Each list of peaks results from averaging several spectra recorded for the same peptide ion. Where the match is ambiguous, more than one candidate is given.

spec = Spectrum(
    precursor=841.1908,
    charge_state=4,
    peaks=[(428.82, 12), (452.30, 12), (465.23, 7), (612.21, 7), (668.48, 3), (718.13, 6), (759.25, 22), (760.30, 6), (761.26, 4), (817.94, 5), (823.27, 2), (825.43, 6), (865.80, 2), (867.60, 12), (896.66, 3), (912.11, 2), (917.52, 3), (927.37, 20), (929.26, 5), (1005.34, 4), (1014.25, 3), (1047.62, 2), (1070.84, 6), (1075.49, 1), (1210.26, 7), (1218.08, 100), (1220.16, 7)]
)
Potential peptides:
- (itraq8)-M(ox)C(cam)M(ox)PAPTVEQFVEAVTETVLANK(itraq8)R (confidence 90%)
Mods: an iTRAQ 8-plex tag on the N-terminus, oxidation on M1, carbamidomethylation on C2, oxidation on M3 and an iTRAQ 8-plex tag on K23
Bond coverage: 9 of 23
Protein: Branched-chain-amino-acid aminotransferase 3, chloroplastic (BCAT3, Q9M401)
Species: Arabidopsis thaliana
What each peak is:
- 428.82: b4++
- 452.30: b1
- 612.21: b2
- 668.48: y9++
- 718.13: y10++
- 759.25: b3
- 760.30: b3 isotope
- 817.94: y12++
- 867.60: y13++
- 917.52: y22+++
- 927.37: b5
- 1014.25: b15++
- 1218.08: y19++
- 1220.16: b19-H2O++

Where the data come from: Sample organism: Arabidopsis thaliana. MS2 fragmentation method: CID. Fragment masses are of low resolution, good to about 0.5 m/z.